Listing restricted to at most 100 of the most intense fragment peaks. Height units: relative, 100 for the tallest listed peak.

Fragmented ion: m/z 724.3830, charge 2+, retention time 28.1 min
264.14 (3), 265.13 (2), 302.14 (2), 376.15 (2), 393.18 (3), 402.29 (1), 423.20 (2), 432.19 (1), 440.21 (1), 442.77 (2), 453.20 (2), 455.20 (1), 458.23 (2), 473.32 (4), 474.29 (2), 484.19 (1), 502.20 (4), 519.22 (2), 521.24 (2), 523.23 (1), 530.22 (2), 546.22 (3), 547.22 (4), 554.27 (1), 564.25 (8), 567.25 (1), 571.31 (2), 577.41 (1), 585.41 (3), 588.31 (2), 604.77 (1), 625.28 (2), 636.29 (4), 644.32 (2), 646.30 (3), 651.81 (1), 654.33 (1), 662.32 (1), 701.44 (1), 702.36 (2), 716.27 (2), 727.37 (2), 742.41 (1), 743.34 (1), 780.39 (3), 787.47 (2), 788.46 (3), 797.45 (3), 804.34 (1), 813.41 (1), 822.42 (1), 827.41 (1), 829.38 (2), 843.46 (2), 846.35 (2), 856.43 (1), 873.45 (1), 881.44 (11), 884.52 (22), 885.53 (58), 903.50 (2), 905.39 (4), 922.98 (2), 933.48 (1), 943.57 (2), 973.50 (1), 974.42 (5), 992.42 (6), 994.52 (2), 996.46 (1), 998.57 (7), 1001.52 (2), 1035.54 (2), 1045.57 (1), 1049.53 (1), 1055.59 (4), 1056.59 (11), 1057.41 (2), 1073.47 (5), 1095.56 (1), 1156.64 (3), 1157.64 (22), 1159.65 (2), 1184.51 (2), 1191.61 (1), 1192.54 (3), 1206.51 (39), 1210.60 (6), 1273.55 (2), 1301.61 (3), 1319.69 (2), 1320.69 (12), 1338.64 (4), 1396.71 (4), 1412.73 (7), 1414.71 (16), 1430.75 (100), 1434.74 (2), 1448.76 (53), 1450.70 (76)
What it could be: {"QYTGNPSDIALLR": 0.90}
Chemical formula: C63H102N18O21
Matched intensity: 11%
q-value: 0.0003
Observed mass: 1446.751 Da
Residues the ladder does not order: S7-D8, I9-R13
Peak assignments:
264.14 a2
376.15 b3-NH3
393.18 b3
432.19 b4-H2O
442.77 y8²⁺
547.22 b5-NH3
564.25 b5
585.41 y5
787.47 y7
884.52 y8
998.57 y9
1055.59 y10
1156.64 y11
1319.69 y12

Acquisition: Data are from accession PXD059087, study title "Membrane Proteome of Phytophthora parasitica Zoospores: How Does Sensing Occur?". The biological material was derived from Phytophthora nicotianae. Experimental condition: material: zoospore flagella membrane fraction; time: zoospore stage; medium: V8 liquid medium, then 2% water agar for 7 days, zoospores released in water; extract: membrane-enriched (Mem-PER), SDS-PAGE gel band in-gel tryptic digest. The protease used was trypsin. Instrument of acquisition: timsTOF Pro.